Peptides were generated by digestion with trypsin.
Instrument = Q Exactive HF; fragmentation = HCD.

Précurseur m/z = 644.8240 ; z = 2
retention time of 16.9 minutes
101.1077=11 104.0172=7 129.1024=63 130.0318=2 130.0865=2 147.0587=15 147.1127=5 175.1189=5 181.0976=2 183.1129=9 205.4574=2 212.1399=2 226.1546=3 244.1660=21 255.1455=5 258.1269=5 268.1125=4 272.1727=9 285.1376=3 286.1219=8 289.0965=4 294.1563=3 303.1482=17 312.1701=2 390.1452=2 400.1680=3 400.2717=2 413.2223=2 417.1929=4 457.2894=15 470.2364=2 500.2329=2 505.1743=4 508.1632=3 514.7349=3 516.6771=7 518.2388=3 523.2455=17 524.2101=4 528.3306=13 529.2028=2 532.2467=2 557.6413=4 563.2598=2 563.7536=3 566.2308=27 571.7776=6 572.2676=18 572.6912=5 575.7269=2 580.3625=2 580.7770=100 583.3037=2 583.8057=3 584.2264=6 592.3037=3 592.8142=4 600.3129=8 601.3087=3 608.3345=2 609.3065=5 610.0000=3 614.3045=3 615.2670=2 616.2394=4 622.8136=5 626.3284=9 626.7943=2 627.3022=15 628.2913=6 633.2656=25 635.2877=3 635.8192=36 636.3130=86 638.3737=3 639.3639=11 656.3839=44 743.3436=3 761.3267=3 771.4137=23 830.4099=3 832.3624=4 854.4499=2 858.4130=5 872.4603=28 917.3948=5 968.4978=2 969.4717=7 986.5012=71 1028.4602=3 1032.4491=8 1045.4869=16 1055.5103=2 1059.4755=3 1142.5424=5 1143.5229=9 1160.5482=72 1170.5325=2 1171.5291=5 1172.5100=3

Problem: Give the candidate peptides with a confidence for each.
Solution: KC(pam)NTDQAGRPK, 90%

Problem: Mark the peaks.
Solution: {"a1+": 101.11, "y1-H2O+": 129.10, "y1-NH3+": 130.09, "y1+": 147.11, "y2-H2O+": 226.15, "y2+": 244.17, "b2-H2O+": 285.14, "b2-NH3+": 286.12, "int C(pam)N": 289.10, "b2+": 303.15, "int C(pam)NT": 390.15, "b3-NH3+": 400.17, "y3+": 400.27, "b3+": 417.19, "y4+": 457.29, "b4-H2O+": 500.23, "int C(pam)NTD": 505.17, "b9-NH3++": 514.73, "b4+": 518.24, "b9++": 523.25, "y5+": 528.33, "b10-NH3++": 563.26, "b10++": 571.78, "y10-NH3++": 572.27, "y10++": 580.78, "b5-NH3+": 616.24, "b5+": 633.27, "prec-H2O++": 635.82, "prec-NH3++": 636.31, "y6-NH3+": 639.36, "y6+": 656.38, "b6+": 761.33, "y7+": 771.41, "b7+": 832.36, "y8-H2O+": 854.45, "y8+": 872.46, "y9-H2O+": 968.50, "y9-NH3+": 969.47, "y9+": 986.50, "b9-NH3+": 1028.46, "b9+": 1045.49, "b10+": 1142.54, "y10-NH3+": 1143.52, "y10+": 1160.55}

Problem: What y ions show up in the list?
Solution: y1, y2, y3, y4, y5, y6, y7, y8, y9 and y10.